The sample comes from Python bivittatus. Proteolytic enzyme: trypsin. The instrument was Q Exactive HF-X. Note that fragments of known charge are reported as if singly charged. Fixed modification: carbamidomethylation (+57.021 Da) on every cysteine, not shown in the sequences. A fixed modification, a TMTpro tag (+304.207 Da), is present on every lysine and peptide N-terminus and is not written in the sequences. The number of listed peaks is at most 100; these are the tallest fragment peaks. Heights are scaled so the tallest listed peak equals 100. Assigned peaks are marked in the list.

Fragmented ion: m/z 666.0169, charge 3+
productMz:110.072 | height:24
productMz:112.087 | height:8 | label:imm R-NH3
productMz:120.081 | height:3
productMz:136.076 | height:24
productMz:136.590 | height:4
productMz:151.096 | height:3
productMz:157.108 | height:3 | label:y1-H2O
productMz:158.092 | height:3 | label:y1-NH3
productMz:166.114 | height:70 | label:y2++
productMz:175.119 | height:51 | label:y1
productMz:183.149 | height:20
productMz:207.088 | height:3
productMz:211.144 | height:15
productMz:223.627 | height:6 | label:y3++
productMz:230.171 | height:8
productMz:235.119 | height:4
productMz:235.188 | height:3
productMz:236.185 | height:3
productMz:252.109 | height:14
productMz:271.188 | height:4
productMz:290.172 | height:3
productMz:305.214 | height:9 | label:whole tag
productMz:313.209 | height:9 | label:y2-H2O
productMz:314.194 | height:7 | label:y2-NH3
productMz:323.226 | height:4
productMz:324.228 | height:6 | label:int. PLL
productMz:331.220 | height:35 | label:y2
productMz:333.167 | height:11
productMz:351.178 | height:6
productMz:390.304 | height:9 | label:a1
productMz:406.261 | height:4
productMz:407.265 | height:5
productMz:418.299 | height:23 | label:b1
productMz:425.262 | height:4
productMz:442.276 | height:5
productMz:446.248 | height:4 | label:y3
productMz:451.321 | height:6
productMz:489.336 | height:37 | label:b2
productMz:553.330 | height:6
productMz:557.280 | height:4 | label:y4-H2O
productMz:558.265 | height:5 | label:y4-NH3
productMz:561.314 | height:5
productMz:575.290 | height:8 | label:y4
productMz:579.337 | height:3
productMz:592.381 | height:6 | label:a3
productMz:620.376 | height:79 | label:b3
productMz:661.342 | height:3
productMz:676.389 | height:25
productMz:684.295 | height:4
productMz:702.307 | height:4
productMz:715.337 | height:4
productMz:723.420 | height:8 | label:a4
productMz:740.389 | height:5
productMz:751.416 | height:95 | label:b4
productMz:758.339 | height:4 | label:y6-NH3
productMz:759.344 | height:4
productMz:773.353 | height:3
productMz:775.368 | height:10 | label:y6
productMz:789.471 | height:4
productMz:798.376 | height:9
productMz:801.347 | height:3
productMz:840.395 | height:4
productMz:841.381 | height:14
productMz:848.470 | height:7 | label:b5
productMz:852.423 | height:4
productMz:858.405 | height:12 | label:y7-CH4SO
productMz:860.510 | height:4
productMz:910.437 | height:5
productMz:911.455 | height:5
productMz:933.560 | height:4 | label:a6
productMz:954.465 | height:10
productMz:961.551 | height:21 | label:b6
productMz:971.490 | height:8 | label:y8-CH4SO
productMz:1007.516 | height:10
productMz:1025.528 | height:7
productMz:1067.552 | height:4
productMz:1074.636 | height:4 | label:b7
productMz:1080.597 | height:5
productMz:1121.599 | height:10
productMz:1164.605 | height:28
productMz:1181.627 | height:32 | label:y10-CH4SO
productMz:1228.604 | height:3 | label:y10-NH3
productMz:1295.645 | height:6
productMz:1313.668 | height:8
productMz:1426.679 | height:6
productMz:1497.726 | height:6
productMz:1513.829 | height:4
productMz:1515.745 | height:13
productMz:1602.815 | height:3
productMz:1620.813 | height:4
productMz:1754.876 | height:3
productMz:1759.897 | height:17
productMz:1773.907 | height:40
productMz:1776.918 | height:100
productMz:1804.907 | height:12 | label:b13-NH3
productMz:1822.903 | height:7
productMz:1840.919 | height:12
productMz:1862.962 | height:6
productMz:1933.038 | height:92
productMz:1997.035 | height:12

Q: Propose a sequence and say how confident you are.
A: IAMMPLLM[+15.9949]AEEDRR
Confidence: 99%

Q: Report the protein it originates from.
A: NADH dehydrogenase [ubiquinone] 1 alpha subcomplex subunit 13 (NDUFA13, A0A9F2QZF5), residues 71 to 84.

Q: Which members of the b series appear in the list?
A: b1, b2, b3, b4, b5, b6 and b7.